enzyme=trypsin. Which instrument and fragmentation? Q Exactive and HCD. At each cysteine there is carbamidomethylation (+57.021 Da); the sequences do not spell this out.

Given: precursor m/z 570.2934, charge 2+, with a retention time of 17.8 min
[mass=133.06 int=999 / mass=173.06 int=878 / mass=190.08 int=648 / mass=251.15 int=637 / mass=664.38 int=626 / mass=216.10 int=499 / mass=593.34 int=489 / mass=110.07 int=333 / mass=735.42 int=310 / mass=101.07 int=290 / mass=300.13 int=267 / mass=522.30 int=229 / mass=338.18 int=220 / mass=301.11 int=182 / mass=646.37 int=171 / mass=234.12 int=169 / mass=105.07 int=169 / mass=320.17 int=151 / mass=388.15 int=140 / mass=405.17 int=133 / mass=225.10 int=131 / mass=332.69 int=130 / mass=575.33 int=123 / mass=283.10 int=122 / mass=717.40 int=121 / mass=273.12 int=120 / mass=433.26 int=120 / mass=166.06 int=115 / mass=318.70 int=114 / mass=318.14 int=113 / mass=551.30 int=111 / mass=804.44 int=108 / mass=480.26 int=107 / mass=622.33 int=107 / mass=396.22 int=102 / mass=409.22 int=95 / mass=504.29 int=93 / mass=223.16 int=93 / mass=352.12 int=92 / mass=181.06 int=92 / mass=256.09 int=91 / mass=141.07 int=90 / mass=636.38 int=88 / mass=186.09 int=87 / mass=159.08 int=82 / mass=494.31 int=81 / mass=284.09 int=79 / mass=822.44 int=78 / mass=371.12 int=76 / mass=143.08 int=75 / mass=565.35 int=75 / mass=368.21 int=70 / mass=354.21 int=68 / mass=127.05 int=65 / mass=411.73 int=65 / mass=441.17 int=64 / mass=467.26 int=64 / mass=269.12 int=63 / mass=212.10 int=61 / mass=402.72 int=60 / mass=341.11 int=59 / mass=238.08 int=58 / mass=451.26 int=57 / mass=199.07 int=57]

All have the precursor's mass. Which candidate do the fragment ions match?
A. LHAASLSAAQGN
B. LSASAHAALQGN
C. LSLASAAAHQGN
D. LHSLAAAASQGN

D = LHSLAAAASQGN. b and y ions matched to peaks: 8 for A, 5 for B, 5 for C and 15 for D.

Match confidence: 99%
Fragment assignments: y1 133.06; y2-NH3 173.06; y2 190.08; b2 251.15; b7 664.38; internal SQ 216.10; b6 593.34; Imm-H 110.07; b8 735.42; Imm-Q 101.07; y3-H2O 300.13; b5 522.30; b3 338.18; y3-NH3 301.11; b7-H2O 646.37; b3-H2O 320.17; y4-NH3 388.15; y4 405.17; internal HS 225.10; b7^2+ 332.69; b6-H2O 575.33; b8-H2O 717.40; internal SQG 273.12; b4-H2O 433.26; y3 318.14; b9-H2O 804.44; internal HSLA 409.22; b5-H2O 504.29; a2 223.16; internal AS-H2O 141.07; a7 636.38; internal QG 186.09; internal AS 159.08; a5 494.31; b9 822.44; internal AA 143.08; a6 565.35; b8^2+ 368.21; b9^2+ 411.73; b9-H2O^2+ 402.72; b4 451.26